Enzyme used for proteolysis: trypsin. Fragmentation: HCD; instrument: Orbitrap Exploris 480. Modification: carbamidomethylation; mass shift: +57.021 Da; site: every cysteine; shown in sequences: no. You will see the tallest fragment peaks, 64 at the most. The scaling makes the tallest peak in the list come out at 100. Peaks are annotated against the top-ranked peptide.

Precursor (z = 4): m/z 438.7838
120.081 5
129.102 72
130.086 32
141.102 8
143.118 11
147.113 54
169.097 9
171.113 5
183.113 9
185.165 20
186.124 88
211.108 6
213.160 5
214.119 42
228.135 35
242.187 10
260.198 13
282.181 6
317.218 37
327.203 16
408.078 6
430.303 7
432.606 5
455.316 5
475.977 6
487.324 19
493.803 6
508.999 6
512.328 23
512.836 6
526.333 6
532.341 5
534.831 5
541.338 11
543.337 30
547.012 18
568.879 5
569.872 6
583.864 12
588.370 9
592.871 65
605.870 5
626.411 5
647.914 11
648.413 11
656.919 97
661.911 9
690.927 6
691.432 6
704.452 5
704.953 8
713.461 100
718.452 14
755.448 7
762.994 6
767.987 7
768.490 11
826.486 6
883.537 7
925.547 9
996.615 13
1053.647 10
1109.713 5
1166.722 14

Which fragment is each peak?
147.113 = y1 +K, 260.198 = y2 +L, 317.218 = y3 +G, 430.303 = y4 +L, 487.324 = y5 +G, 588.370 = y6 +T, 493.803 = y9 2+ +REI, 543.337 = y10 2+ +V, 592.871 = y11 2+ +V, 656.919 = y12 2+ +K, 713.461 = y13 2+ +I, 475.977 = y13 3+, 762.994 = y14 2+ +V, 508.999 = y14 3+, 547.012 = y15 3+ +N, 228.135 = b2 +IN, 327.203 = b3 +V, 526.333 = b9 2+, 661.911 = b12 2+ +ITG, 718.452 = b13 2+ +L, 129.102 = y1-H2O, 130.086 = y1-NH3, 242.187 = y2-H2O, 1166.722 = y11-H2O, 583.864 = y11-H2O 2+, 647.914 = y12-H2O 2+, 704.452 = y13-H2O 2+, 704.953 = y13-NH3 2+, 211.108 = b2-NH3, 143.118 = int(GL-CO), 171.113 = int(GL), 185.165 = int(VI-CO), 186.124 = int(NV-CO), 213.160 = int(VI), 214.119 = int(NV), 648.413 = y12-H2O 2+ isotope

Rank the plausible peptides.
INVIKVVREITGLGLK
Certainty: almost certain, 99%